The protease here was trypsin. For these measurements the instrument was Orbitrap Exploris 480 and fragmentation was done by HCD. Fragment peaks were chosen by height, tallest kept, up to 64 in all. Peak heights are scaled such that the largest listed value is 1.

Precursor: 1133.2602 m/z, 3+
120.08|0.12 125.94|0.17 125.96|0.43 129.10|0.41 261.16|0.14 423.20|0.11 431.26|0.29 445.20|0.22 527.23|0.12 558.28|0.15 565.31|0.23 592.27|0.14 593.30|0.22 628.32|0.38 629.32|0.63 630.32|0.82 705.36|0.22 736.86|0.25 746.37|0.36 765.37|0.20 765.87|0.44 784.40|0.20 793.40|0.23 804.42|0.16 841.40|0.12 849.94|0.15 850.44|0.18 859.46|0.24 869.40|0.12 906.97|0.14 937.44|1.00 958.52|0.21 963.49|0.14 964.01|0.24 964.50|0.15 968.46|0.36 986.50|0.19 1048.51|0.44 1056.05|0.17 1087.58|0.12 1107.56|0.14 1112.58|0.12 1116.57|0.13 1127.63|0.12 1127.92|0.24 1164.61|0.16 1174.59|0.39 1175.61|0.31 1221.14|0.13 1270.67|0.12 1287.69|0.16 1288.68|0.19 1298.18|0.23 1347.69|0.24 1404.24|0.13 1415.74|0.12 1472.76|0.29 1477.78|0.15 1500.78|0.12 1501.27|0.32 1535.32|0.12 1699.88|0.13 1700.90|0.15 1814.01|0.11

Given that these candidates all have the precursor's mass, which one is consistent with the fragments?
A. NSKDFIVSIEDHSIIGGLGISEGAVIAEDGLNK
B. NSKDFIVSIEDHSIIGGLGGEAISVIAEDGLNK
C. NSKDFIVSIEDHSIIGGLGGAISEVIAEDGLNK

Option C. Tally of matched b and y ions: 18 for A, 18 for B and 23 for C.

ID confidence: 99%
Peak labels: 261.16 [y2], 431.26 [y4], 746.37 [y7], 859.46 [y8], 958.52 [y9], 1087.58 [y10], 1174.59 [y11], 1287.69 [y12], 1415.74 [y14], 1472.76 [y15], 1699.88 [y18], 850.44 [y18++], 445.20 [b4], 592.27 [b5], 705.36 [b6], 804.42 [b7], 736.86 [b13++], 793.40 [b14++], 849.94 [b15++], 906.97 [b17++], 963.49 [b18++], 1056.05 [b21++], 1112.58 [b22++], 129.10 [y1-H2O], 1270.67 [y12-NH3], 1288.68 [y26-H2O++], 1116.57 [b10-NH3], 558.28 [b10-H2O++], 784.40 [b14-H2O++], 120.08 [imm. F]